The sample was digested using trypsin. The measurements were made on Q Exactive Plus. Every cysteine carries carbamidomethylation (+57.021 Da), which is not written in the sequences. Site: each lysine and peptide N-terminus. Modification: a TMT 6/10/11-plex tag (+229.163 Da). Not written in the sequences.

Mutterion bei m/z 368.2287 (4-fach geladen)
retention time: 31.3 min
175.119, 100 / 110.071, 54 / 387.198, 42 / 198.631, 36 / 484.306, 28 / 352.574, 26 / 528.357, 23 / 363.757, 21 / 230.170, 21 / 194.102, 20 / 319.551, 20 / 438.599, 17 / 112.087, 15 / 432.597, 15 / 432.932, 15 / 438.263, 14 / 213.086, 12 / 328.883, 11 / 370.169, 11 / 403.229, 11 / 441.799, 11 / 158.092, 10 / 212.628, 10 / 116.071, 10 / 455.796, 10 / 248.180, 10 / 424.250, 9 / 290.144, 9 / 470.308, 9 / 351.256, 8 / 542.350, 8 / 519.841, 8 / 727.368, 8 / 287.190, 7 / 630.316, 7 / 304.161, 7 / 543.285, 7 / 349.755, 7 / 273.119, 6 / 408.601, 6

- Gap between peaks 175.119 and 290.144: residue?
  A residue mass of 115.027, that of aspartate (D), matches the observed gap of 115.025.

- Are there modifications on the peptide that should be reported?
  No, none to report.

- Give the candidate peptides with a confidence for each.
  KRPSGVPDR - 0.99

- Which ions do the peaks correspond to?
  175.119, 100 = y1 / 110.071, 54 = ? / 387.198, 42 = y3 / 198.631, 36 = ? / 484.306, 28 = b5-NH3++ / 352.574, 26 = ? / 528.357, 23 = ? / 363.757, 21 = b2-NH3++ / 230.170, 21 = whole tag / 194.102, 20 = y3++ / 319.551, 20 = ? / 438.599, 17 = ? / 112.087, 15 = imm. R-NH3 / 432.597, 15 = b8+++ / 432.932, 15 = b8+++ iso1 / 438.263, 14 = ? / 213.086, 12 = int(PD) / 328.883, 11 = b5+++ / 370.169, 11 = y3-NH3 / 403.229, 11 = ? / 441.799, 11 = ? / 158.092, 10 = y1-NH3 / 212.628, 10 = ? / 116.071, 10 = ? / 455.796, 10 = b4-NH3++ / 248.180, 10 = ? / 424.250, 9 = ? / 290.144, 9 = y2 / 470.308, 9 = ? / 351.256, 8 = ? / 542.350, 8 = b6++ / 519.841, 8 = ? / 727.368, 8 = y7 / 287.190, 7 = ? / 630.316, 7 = y6 / 304.161, 7 = ? / 543.285, 7 = y5 / 349.755, 7 = ? / 273.119, 6 = y2-NH3 / 408.601, 6 = ?

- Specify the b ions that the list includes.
  b5, b6 and b8.

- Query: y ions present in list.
  y1, y2, y3, y5, y6 and y7.